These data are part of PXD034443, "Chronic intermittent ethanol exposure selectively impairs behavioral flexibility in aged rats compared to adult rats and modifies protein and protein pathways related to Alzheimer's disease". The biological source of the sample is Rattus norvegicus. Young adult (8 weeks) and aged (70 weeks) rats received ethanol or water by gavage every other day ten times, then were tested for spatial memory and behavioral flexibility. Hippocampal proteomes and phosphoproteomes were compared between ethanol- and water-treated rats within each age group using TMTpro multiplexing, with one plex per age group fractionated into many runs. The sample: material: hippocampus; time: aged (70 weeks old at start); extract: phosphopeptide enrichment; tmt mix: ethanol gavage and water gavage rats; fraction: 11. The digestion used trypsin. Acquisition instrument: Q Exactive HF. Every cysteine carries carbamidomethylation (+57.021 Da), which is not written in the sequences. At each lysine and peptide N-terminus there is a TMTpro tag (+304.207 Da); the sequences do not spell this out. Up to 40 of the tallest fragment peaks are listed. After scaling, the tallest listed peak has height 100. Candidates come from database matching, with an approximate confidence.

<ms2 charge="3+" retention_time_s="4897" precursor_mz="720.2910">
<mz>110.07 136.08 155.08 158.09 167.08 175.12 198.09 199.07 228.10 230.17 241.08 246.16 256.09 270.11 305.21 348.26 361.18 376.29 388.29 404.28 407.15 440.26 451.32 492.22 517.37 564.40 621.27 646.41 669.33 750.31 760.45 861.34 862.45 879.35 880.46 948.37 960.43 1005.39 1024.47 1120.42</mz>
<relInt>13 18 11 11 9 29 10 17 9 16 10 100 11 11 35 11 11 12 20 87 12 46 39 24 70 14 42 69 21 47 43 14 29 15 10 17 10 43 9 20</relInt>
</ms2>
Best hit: VIENT[Phospho]DGS[Phospho]EEEMDAR, probability 99%
Chemical formula: C74[13C]7H134N20[15N]2O40P2S
Mass error: +0.6 ppm
Explained intensity: 66%
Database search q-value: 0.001
Source protein: Myosin-11 (Fragments) (Myh11, Q63862)
Protein positions: 1302-1316
Precursor neutral mass: 2157.851 Da
Ion assignments:
| m/z | ion |
|---|---|
| 158.09 | y1-NH3 |
| 175.12 | y1 |
| 246.16 | y2 |
| 305.21 | cleaved tag |
| 361.18 | y3 |
| 376.29 | a1 |
| 404.28 | b1 |
| 492.22 | y4 |
| 517.37 | b2 |
| 621.27 | y5 |
| 646.41 | b3 |
| 750.31 | y6 |
| 760.45 | b4 |
| 861.34 | y7-H2O |
| 879.35 | y7 |
| 948.37 | y8-H3PO4 |
| 1005.39 | y9-H3PO4 |
| 1120.42 | y10-H3PO4 |